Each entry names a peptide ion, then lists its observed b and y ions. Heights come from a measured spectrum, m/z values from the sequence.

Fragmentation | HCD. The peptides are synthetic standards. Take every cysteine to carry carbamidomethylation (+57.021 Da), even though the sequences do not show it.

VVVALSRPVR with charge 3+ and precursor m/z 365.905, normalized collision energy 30
175.119 Th, 15 (y1);
186.124 Th, 1 (y3^2);
199.144 Th, 16 (b2);
298.213 Th, 1 (b3);
307.690 Th, 2 (y5^2);
364.232 Th, 6 (y6^2);
371.240 Th, 7 (y3);
399.751 Th, 25 (y7^2);
449.285 Th, 100 (y8^2);
498.819 Th, 32 (y9^2);
527.341 Th, 2 (y4);
614.373 Th, 2 (y5);
725.467 Th, 1 (b7);
727.457 Th, 2 (y6);
798.494 Th, 2 (y7);
822.520 Th, 1 (b8)

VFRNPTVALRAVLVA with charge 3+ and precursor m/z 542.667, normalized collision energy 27
189.123 Th, 7 (y2);
247.144 Th, 1 (b2);
302.207 Th, 1 (y3);
307.674 Th, 1 (b5^2);
358.198 Th, 2 (b6^2);
403.245 Th, 1 (b3);
407.732 Th, 1 (b7^2);
443.251 Th, 1 (b8^2);
517.288 Th, 1 (b4);
577.843 Th, 1 (b10^2);
613.362 Th, 4 (b11^2);
628.414 Th, 1 (y6);
662.896 Th, 23 (b12^2);
690.428 Th, 1 (y13^2);
715.389 Th, 1 (b6);
719.438 Th, 100 (b13^2);
741.498 Th, 1 (y7);
763.962 Th, 1 (y14^2);
768.972 Th, 34 (b14^2);
812.535 Th, 4 (y8);
814.457 Th, 1 (b7);
885.494 Th, 1 (b8);
911.604 Th, 2 (y9)

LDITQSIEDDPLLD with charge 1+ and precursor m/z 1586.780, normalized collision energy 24
342.202 Th, 2 (b3);
443.250 Th, 2 (b4);
457.266 Th, 12 (y4);
571.309 Th, 10 (b5);
572.293 Th, 3 (y5);
658.341 Th, 9 (b6);
771.425 Th, 20 (b7);
816.362 Th, 11 (y7);
900.467 Th, 15 (b8);
929.446 Th, 6 (y8);
1015.494 Th, 23 (b9);
1016.478 Th, 17 (y9);
1130.521 Th, 100 (b10);
1144.537 Th, 6 (y10);
1227.574 Th, 4 (b11);
1245.584 Th, 5 (y11);
1340.658 Th, 28 (b12);
1358.669 Th, 3 (y12);
1453.742 Th, 48 (b13)

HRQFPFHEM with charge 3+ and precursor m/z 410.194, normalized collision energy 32
147.587 Th, 15 (b2^2);
150.058 Th, 100 (y1);
285.151 Th, 26 (b4^2);
294.167 Th, 22 (b2);
333.677 Th, 49 (b5^2);
407.211 Th, 40 (b6^2);
416.160 Th, 20 (y3);
422.226 Th, 17 (b3);
569.294 Th, 53 (b4);
813.415 Th, 70 (b6)